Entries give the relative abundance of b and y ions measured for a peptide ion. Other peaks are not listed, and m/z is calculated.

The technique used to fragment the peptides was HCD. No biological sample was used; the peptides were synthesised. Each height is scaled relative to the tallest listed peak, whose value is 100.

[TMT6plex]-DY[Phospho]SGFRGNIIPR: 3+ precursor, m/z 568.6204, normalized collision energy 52
(175.119, 100) y(1)
(272.172, 98) y(2)
(345.197, 73) b(1)
(732.280, 30) b(4)
(669.404, 26) y(6)
(675.259, 20) b(3)
(588.227, 19) b(2)
(385.256, 18) y(3)
(603.761, 18) b(8) 2+
(498.340, 14) y(4)
(518.229, 10) b(6) 2+
(612.383, 7) y(5)
(879.349, 7) b(5)
(413.256, 5) y(7) 2+
(193.132, 3) y(3) 2+
(546.739, 3) b(7) 2+
(486.791, 2) y(8) 2+
(515.301, 2) y(9) 2+
(558.817, 2) y(10) 2+

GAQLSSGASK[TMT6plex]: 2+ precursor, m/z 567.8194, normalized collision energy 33
(765.430, 100) y(6)
(257.124, 70) b(3)
(678.398, 68) y(5)
(591.366, 63) y(4)
(463.308, 40) y(2)
(878.514, 23) y(7)
(534.345, 21) y(3)
(129.066, 20) b(2)
(376.276, 18) y(1)
(370.208, 13) b(4)
(457.241, 10) b(5)
(544.273, 4) b(6)
(503.790, 3) y(8) 2+

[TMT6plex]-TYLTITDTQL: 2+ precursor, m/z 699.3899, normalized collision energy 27
(821.497, 100) b(5)
(708.413, 67) b(4)
(1037.572, 61) b(7)
(922.545, 38) b(6)
(1138.619, 31) b(8)
(260.160, 29) y(2)
(607.365, 22) b(3)
(361.208, 16) y(3)
(577.283, 13) y(5)
(494.281, 6) b(2)

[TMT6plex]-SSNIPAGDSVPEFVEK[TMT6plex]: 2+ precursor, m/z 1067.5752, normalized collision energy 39
(518.277, 100) b(3)
(977.551, 51) y(6)
(631.361, 46) b(4)
(376.276, 28) y(1)
(505.318, 20) y(2)
(604.387, 18) y(3)
(404.234, 13) b(2)
(751.455, 12) y(4)
(971.500, 12) b(8)
(317.202, 11) b(1)
(1058.532, 9) b(9)
(1503.789, 7) y(12)
(1157.600, 6) b(10)
(1163.651, 6) y(8)
(799.451, 4) b(6)
(1076.619, 3) y(7)
(728.414, 2) b(5)
(856.473, 2) b(7)
(880.498, 2) y(5)
(1335.699, 2) y(10)

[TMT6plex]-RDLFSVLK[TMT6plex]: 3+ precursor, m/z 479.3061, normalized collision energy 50
(251.153, 100) b(2) 2+
(376.276, 67) y(1)
(489.360, 42) y(2)
(193.639, 32) b(1) 2+
(501.298, 18) b(2)
(386.271, 14) b(1)
(307.695, 9) b(3) 2+
(424.745, 8) b(5) 2+
(381.229, 7) b(4) 2+
(614.382, 7) b(3)
(761.451, 7) b(4)
(848.483, 6) b(5)
(588.428, 5) y(3)
(675.460, 5) y(4)
(474.279, 1) b(6) 2+
(947.551, 1) b(6)

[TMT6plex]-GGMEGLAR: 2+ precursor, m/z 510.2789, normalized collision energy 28
(175.119, 100) y(1)
(416.262, 48) y(4)
(774.402, 46) b(6)
(604.296, 41) b(4)
(845.439, 40) b(7)
(661.318, 33) b(5)
(475.254, 12) b(3)
(733.366, 8) y(7)
(344.213, 5) b(2)
(287.192, 3) b(1)

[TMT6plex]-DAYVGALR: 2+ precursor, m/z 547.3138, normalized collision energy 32
(806.425, 100) b(6)
(175.119, 95) y(1)
(735.387, 57) b(5)
(749.430, 51) y(7)
(919.509, 36) b(7)
(345.197, 35) b(1)
(579.298, 34) b(3)
(678.366, 33) b(4)
(416.234, 15) b(2)
(515.330, 5) y(5)
(288.203, 3) y(2)
(359.240, 2) y(3)